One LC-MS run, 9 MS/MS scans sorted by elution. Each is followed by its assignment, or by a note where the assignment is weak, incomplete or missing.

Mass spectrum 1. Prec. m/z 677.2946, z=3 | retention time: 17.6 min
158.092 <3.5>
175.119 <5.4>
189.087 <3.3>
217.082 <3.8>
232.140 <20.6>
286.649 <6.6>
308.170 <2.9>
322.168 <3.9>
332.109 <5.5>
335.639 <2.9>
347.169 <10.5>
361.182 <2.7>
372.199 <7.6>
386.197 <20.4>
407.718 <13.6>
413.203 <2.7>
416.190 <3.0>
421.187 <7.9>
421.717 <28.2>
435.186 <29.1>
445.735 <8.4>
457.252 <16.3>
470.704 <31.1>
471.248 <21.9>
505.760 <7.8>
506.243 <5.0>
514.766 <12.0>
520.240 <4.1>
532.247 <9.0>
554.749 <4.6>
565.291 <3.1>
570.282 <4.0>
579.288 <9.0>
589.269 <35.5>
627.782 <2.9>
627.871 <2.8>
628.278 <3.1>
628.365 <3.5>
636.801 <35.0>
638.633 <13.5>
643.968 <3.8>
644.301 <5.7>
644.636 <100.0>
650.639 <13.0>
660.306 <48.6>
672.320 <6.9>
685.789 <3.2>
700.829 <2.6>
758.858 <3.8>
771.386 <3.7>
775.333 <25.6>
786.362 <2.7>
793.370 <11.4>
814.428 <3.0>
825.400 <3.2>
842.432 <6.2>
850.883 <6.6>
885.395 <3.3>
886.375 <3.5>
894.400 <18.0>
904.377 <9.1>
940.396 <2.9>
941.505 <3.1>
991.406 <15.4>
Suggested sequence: (+144.10)-SDS(+79.97)RAQAVSEDAGGNEGR
Confidence: 98%
Modifications: an iTRAQ 4-plex tag on the N-terminus and phosphorylation on S3; Elemental formula: C72[13C]3H125N27[15N]O36P; Precursor mass error: -0.0 ppm; Cleavages seen: 14 of 17
Interpreted peaks: 158.092 y1-17; 175.119 y1; 189.087 internal SE-28; 217.082 internal SE; 232.140 b1; 286.649 b4-98(2+); 322.168 b5-98(2+); 332.109 internal SED; 335.639 b4(2+); 347.169 b2; 361.182 y3; 386.197 b6-98(2+); 416.190 b3-98; 421.717 b7-98(2+); 435.186 b6(2+); 470.704 b7(2+); 471.248 b8-98(2+); 506.243 y15(3+); 514.766 b9-98(2+); 520.240 b8(2+); 532.247 y5; 554.749 b9-18(2+); 579.288 b10-98(2+); 589.269 y6; 628.278 b10(2+); 636.801 b11-98(2+); 644.636 prec-98(3+); 660.306 y7; 672.320 b12-98(2+); 685.789 b11(2+); 700.829 b13-98(2+); 758.858 y15(2+); 771.386 b6-98; 775.333 y8; 786.362 b15-98(2+); 793.370 y16-98(2+); 842.432 b7-98; 850.883 b16-98(2+); 904.377 y9; 940.396 b7; 991.406 y10

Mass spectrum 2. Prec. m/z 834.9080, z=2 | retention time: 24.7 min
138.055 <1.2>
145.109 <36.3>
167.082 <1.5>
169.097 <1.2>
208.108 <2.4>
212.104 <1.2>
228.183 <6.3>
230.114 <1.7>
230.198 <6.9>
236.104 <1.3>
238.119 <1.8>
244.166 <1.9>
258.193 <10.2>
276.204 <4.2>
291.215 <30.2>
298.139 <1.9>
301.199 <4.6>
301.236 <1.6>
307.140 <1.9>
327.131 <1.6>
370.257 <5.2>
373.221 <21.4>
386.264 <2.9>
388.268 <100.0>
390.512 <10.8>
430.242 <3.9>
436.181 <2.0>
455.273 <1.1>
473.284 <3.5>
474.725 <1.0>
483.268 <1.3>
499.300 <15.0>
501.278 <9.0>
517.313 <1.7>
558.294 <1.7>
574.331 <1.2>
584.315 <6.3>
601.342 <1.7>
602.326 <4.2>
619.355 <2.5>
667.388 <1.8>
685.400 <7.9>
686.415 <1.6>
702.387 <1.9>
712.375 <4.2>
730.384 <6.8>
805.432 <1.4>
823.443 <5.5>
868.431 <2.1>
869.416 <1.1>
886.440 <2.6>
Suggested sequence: (+144.10)-IDGATQSS(+79.97)PAEPK(+144.10)
Confidence: 80%
Not ruled out: (+144.10)-IDGATQS(+79.97)SPAEPK(+144.10) (15%)
The peaks do not settle the modification site.
Interpreted peaks (best match): 145.109 whole tag; 169.097 internal PA; 212.104 internal TQ-18; 230.114 internal TQ; 230.198 a1; 258.193 b1; 291.215 y1; 298.139 internal PAE; 370.257 y2-18; 373.221 b2; 388.268 y2; 430.242 b3; 473.284 a4; 483.268 b4-18; 499.300 y3-18; 501.278 b4; 517.313 y3; 574.331 a5; 584.315 b5-18; 602.326 b5; 667.388 y5-18; 685.400 y5; 702.387 a6; 712.375 b6-18; 730.384 b6; 886.440 b8-98

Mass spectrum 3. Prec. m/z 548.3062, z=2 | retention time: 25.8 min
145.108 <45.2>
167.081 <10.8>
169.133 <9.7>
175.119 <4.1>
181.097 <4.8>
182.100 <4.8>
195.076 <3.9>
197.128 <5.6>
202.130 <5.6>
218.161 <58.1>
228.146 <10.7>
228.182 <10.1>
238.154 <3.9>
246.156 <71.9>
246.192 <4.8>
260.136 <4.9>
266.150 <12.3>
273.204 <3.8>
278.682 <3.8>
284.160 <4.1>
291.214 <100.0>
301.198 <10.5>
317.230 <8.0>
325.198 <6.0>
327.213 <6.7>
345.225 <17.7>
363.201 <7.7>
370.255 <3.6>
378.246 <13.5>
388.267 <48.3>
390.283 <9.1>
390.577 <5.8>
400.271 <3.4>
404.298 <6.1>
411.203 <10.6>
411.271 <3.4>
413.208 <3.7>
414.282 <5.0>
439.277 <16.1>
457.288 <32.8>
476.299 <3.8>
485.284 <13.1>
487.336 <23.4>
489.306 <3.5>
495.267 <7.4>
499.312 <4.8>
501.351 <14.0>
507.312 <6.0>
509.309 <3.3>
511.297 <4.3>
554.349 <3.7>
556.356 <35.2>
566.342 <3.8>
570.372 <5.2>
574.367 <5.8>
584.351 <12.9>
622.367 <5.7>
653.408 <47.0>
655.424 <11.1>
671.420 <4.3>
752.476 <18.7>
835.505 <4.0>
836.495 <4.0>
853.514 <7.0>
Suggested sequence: (+144.10)-TPVS(+79.97)PVK(+144.10)
Confidence: 99%
Modifications: an iTRAQ 4-plex tag on the N-terminus, phosphorylation on S4 and an iTRAQ 4-plex tag on K7; Elemental formula: C41[13C]6H83N10[15N]2O15P; Precursor mass error: -0.2 ppm; Cleavages seen: 4 of 6
Interpreted peaks: 145.108 whole tag; 169.133 internal PV-28; 197.128 internal PV; 218.161 a1; 246.156 b1; 273.204 y1-18; 278.682 y4-98(2+); 291.214 y1; 325.198 b2-18; 390.283 y2; 414.282 a3; 487.336 y3; 499.312 prec-98(2+); 511.297 b4-98; 556.356 y4-98; 655.424 y5-98; 752.476 y6-98

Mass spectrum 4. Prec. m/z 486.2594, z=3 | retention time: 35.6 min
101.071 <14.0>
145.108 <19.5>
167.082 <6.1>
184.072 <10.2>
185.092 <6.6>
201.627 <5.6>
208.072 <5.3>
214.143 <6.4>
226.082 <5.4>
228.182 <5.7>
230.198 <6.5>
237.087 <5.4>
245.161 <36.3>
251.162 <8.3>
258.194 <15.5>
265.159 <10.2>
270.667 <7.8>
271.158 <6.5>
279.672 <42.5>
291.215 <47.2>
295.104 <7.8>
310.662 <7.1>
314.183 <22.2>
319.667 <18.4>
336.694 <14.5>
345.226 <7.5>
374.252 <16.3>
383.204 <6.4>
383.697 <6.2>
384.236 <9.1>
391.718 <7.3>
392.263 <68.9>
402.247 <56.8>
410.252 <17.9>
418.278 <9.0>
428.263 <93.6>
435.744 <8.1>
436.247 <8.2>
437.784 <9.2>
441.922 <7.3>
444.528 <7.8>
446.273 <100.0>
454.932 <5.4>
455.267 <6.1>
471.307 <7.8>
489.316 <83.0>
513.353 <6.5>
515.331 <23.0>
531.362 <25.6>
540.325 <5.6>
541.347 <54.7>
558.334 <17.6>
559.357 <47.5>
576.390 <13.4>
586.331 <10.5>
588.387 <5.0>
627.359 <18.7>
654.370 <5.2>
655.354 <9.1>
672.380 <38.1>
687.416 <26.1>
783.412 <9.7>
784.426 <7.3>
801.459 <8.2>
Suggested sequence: (+144.10)-LSTIQNS(+79.97)PTK(+144.10)
Confidence: 99%
Modifications: an iTRAQ 4-plex tag on the N-terminus, phosphorylation on S7 and an iTRAQ 4-plex tag on K10; Elemental formula: C54[13C]6H106N15[15N]2O22P; Precursor mass error: -1.0 ppm; Cleavages seen: 9 of 9
Interpreted peaks: 101.071 immonium Q; 145.108 whole tag; 230.198 a1; 245.161 y3(2+); 258.194 b1; 279.672 y4-98(2+); 291.215 y1; 336.694 y5-98(2+); 345.226 b2; 374.252 y2-18; 392.263 y2; 418.278 a3; 428.263 b3-18; 446.273 b3; 471.307 y3-18; 489.316 y3; 531.362 a4; 541.347 b4-18; 558.334 y4-98; 559.357 b4; 672.380 y5-98; 687.416 b5; 784.426 b6-17; 801.459 b6

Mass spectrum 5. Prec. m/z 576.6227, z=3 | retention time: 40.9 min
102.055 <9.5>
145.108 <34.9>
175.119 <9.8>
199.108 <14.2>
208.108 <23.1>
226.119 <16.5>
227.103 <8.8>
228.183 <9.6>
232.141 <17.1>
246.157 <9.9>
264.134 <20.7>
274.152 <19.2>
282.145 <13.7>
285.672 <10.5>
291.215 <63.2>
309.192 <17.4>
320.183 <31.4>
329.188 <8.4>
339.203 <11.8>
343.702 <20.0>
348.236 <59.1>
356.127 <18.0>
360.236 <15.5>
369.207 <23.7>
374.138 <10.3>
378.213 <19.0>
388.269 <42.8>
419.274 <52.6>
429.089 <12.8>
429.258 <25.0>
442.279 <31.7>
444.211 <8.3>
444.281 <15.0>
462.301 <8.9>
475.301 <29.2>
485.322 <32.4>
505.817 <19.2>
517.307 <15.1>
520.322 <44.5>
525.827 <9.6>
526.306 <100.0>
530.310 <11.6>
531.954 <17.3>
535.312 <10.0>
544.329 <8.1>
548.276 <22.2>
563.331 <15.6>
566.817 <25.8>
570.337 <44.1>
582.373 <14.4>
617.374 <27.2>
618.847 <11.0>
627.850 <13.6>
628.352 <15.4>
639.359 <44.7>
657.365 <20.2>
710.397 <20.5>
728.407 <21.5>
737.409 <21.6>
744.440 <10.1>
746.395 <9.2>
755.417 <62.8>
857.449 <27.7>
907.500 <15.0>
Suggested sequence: (+144.10)-SPLQSAESS(+79.97)PTAGK(+144.10)
Confidence: 85%
Not ruled out: (+144.10)-SPLQSAES(+79.97)SPTAGK(+144.10) (10%)
The peaks do not settle the modification site.
Modifications: an iTRAQ 4-plex tag on the N-terminus, phosphorylation on S9 and an iTRAQ 4-plex tag on K14; Elemental formula: C64[13C]6H119N18[15N]2O28P; Precursor mass error: +4.6 ppm; Cleavages seen: 11 of 13
Interpreted peaks (best match): 102.055 immonium E; 145.108 whole tag; 232.141 b1; 291.215 y1; 309.192 y5(2+); 339.203 internal PLQ; 343.702 y6-98(2+); 348.236 y2; 419.274 y3; 442.279 b3; 520.322 y4; 570.337 b4; 617.374 y5; 639.359 b5-18; 657.365 b5; 710.397 b6-18; 728.407 b6; 857.449 b7

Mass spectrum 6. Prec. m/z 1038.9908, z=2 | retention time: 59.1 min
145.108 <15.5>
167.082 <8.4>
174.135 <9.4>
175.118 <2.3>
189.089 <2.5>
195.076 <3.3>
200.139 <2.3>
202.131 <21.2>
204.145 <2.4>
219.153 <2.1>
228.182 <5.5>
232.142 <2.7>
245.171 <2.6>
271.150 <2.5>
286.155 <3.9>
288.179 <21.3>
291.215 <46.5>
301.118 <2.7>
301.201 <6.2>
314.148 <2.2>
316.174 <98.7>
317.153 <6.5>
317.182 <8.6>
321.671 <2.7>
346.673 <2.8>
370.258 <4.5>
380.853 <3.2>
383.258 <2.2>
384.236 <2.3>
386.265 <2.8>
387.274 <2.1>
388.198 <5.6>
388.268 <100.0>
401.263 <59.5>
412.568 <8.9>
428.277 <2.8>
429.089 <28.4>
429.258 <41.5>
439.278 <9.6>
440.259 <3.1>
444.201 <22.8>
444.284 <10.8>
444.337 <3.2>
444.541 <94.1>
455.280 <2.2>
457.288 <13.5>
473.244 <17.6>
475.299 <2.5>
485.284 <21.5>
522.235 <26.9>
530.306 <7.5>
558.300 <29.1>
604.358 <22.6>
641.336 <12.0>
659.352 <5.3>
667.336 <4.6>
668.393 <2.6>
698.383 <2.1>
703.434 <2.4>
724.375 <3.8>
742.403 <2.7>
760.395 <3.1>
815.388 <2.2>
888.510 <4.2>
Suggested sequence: (+144.10)-GNIETTSEDGQVFS(+79.97)PK(+144.10)
Confidence: 99%
Modifications: an iTRAQ 4-plex tag on the N-terminus, phosphorylation on S14 and an iTRAQ 4-plex tag on K16; Elemental formula: C80[13C]6H138N21[15N]2O34P; Precursor mass error: +0.7 ppm; Cleavages seen: 8 of 15
Interpreted peaks: 145.108 whole tag; 174.135 a1; 189.089 internal TS; 202.131 b1; 288.179 a2; 291.215 y1; 316.174 b2; 370.258 y2-18; 388.268 y2; 401.263 a3; 429.258 b3; 457.288 y3-98; 530.306 a4; 558.300 b4; 604.358 y4-98; 641.336 b5-18; 659.352 b5; 703.434 y5-98; 760.395 b6; 888.510 y7-98

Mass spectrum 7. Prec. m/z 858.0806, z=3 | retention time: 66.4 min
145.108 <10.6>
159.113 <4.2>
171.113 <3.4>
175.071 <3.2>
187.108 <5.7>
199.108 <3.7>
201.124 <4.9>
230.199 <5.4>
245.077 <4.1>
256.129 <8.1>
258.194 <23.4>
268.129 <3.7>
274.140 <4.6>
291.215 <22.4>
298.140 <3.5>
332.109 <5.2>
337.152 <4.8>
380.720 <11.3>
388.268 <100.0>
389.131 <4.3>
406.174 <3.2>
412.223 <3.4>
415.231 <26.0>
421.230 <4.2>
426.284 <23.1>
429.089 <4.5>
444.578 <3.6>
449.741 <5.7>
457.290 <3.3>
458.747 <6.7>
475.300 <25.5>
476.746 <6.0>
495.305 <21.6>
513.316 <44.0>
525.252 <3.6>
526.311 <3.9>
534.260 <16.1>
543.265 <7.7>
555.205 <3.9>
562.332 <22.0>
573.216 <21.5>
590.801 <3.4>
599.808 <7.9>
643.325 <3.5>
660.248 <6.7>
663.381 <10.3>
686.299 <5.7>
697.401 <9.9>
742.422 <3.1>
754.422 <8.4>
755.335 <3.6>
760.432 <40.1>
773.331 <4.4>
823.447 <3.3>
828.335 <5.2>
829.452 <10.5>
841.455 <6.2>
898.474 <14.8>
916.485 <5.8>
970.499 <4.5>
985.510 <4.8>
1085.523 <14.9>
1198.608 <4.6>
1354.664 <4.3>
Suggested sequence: (+144.10)-LPASPSGSEDLSSVSSS(+79.97)PTSSPK(+144.10)
Confidence: 95%
Modifications: an iTRAQ 4-plex tag on the N-terminus, phosphorylation on S17 and an iTRAQ 4-plex tag on K23; Elemental formula: C99[13C]6H175N26[15N]2O44P; Precursor mass error: +0.1 ppm; Cleavages seen: 15 of 22
Interpreted peaks: 145.108 whole tag; 159.113 internal SV-28; 171.113 internal PT-28; 175.071 internal SS; 187.108 internal SV; 199.108 internal PT; 201.124 internal LS; 230.199 a1; 245.077 internal ED; 256.129 internal PAS; 258.194 b1; 274.140 internal SSV; 291.215 y1; 332.109 internal SED; 380.720 y6(2+); 388.268 y2; 389.131 internal GSED; 415.231 y7-98(2+); 426.284 b3; 457.290 y3-18; 458.747 y8-98(2+); 475.300 y3; 495.305 b4-18; 513.316 b4; 562.332 y4; 573.216 internal PSGSED; 663.381 y5; 697.401 b6; 742.422 y6-18; 754.422 b7; 760.432 y6; 823.447 b8-18; 829.452 y7-98; 841.455 b8; 916.485 y8-98; 970.499 b9; 1085.523 b10; 1198.608 b11; 1354.664 b13-18

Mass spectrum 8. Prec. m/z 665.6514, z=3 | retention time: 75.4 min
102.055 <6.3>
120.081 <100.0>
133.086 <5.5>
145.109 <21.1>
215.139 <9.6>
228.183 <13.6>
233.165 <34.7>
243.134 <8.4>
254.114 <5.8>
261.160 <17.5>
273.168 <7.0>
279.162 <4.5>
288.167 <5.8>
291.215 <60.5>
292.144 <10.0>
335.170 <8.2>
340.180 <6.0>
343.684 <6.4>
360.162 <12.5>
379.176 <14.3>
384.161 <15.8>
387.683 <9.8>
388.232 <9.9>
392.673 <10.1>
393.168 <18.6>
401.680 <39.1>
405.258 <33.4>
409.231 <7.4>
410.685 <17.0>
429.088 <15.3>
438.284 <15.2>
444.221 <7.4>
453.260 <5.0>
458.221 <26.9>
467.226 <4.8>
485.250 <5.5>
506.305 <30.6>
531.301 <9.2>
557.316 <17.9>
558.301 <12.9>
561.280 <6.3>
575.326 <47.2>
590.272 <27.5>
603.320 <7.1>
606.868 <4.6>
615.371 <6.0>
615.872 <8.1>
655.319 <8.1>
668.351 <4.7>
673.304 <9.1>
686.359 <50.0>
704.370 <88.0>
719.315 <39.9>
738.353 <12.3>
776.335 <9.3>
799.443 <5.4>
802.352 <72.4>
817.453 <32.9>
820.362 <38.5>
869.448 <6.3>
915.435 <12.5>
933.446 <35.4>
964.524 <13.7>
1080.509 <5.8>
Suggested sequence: (+144.10)-M(+15.99)SPNETLFLES(+79.97)TNK(+144.10)
Confidence: 95%
Modifications: an iTRAQ 4-plex tag on the N-terminus, oxidation on M1, phosphorylation on S11 and an iTRAQ 4-plex tag on K14; Elemental formula: C77[13C]6H136N19[15N]2O31PS; Precursor mass error: +0.6 ppm; Cleavages seen: 12 of 13
Interpreted peaks: 102.055 immonium E; 120.081 immonium F; 145.109 whole tag; 215.139 internal TL; 233.165 internal LF-28; 243.134 internal LE; 261.160 internal LF; 288.167 y4-98(2+); 291.215 y1; 292.144 b1; 379.176 b2; 388.232 y2-17; 392.673 y5-18(2+); 393.168 y5-17(2+); 401.680 y5(2+); 405.258 y2; 409.231 y6-98(2+); 458.221 y6(2+); 506.305 y3; 575.326 y4-98; 590.272 b4; 655.319 b5-64; 673.304 y4; 704.370 y5-98; 719.315 b5; 802.352 y5; 817.453 y6-98; 820.362 b6; 869.448 b7-64; 915.435 y6; 933.446 b7; 964.524 y7-98; 1080.509 b8

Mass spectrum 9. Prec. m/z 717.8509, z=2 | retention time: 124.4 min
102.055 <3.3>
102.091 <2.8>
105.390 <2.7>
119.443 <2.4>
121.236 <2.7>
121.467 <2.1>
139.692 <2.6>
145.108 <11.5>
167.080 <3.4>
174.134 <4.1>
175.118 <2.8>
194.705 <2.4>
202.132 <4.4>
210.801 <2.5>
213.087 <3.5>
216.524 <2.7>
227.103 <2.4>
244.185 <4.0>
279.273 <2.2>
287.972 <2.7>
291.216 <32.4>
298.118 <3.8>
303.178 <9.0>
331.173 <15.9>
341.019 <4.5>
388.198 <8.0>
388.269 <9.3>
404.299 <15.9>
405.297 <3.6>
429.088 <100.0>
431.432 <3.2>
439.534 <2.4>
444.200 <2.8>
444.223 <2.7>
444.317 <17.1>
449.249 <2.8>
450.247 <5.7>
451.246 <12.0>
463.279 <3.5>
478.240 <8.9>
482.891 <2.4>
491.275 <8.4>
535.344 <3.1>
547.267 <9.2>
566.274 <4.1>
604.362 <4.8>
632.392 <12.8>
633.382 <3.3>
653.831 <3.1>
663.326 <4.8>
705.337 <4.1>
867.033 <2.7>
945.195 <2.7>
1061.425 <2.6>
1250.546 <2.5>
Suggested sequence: (+144.10)-GEFSAS(+79.97)PMLK(+144.10)
Confidence: 60%
Not ruled out: (+144.10)-GEFS(+79.97)ASPMLK(+144.10) (40%)
The peaks do not settle the modification site.
Interpreted peaks (best match): 102.055 immonium E; 145.108 whole tag; 174.134 a1; 202.132 b1; 291.216 y1; 303.178 a2; 331.173 b2; 404.299 y2; 450.247 a3; 478.240 b3; 535.344 y3; 547.267 b4-18; 632.392 y4; 705.337 b6-98

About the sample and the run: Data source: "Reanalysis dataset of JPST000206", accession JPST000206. Species: Homo sapiens. Quantitative phosphoproteomics comparing a metastatic clone of the colorectal cancer cell line HCT116 with its non-metastatic parent clone. Digest: trypsin. The peptides were measured on LTQ Orbitrap Velos.